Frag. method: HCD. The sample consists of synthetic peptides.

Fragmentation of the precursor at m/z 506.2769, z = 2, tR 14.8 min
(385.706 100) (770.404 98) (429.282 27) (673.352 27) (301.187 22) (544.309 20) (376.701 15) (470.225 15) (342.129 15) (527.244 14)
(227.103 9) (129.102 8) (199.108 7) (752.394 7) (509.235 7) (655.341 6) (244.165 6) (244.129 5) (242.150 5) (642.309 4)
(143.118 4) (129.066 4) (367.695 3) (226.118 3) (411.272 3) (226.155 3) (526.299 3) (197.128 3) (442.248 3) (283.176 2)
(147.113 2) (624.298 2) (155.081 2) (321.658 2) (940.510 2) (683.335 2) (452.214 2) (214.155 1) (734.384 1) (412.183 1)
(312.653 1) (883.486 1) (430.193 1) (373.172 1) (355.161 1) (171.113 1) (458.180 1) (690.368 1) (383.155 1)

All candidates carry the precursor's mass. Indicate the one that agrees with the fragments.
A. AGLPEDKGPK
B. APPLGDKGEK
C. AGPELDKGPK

A, sequence AGLPEDKGPK. Per candidate, the matched b and y ions number 13 for A, 2 for B and 11 for C.

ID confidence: very strong
Identified fragments: 385.706: y7^2+ | 770.404: y7 | 429.282: y4 | 673.352: y6 | 301.187: y3 | 544.309: y5 | 376.701: y7-H2O^2+ | 470.225: PEDK internal | 342.129: PED internal | 527.244: PEDKG internal | 227.103: PE internal | 129.102: y1-H2O | 199.108: PE-CO internal | 752.394: y7-H2O | 655.341: y6-H2O | 244.165: y2 | 244.129: DK internal | 242.150: b3 | 143.118: GL-CO internal | 129.066: b2 | 411.272: y4-H2O | 226.155: y2-H2O | 526.299: y5-H2O | 442.248: y8^2+ | 283.176: y3-H2O | 147.113: y1 | 624.298: PEDKGP internal | 155.081: GP internal | 940.510: y9 | 214.155: a3 | 883.486: y8 | 430.193: EDKG internal | 373.172: EDK internal | 355.161: EDK-H2O internal | 171.113: GL internal